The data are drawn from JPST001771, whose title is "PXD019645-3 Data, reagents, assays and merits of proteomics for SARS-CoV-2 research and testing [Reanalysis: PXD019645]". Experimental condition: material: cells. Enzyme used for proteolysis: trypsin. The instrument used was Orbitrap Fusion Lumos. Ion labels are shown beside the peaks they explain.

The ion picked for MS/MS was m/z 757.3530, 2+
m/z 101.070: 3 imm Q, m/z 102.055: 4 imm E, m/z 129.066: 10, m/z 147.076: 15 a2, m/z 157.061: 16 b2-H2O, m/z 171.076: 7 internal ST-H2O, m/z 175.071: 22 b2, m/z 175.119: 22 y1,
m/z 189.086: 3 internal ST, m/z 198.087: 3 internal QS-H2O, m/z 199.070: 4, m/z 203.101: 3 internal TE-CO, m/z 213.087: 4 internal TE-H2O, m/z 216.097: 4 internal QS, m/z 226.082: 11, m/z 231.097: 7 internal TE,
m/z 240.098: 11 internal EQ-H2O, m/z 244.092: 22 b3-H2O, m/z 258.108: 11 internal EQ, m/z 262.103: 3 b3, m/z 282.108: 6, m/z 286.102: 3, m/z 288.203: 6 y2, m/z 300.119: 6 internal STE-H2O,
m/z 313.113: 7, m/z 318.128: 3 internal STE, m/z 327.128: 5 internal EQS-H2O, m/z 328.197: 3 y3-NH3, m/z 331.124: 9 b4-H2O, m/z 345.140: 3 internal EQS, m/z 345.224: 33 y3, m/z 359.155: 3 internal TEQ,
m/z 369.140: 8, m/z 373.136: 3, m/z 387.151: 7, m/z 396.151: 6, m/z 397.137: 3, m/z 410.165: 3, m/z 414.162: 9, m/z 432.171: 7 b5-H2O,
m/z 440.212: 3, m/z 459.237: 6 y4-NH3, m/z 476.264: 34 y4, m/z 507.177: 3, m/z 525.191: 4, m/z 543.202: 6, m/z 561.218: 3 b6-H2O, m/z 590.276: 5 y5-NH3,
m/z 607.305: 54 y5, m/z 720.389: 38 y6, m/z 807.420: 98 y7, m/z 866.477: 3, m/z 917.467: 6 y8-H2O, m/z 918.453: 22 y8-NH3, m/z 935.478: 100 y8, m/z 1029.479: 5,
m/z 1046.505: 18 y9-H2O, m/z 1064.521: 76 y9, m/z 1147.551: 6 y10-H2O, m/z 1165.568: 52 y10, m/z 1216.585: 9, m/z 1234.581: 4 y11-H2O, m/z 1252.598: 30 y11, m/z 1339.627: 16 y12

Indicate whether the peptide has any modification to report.
The answer is no.

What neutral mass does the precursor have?
1512.691 Da. Working: subtract the proton mass 1.00728 from the m/z, then multiply by 2.

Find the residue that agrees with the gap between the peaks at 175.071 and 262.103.
Measured gap 87.032 versus residue mass 87.032: a match to serine (S).

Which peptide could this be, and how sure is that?
SSSSTEQSLMMGLR - 0.99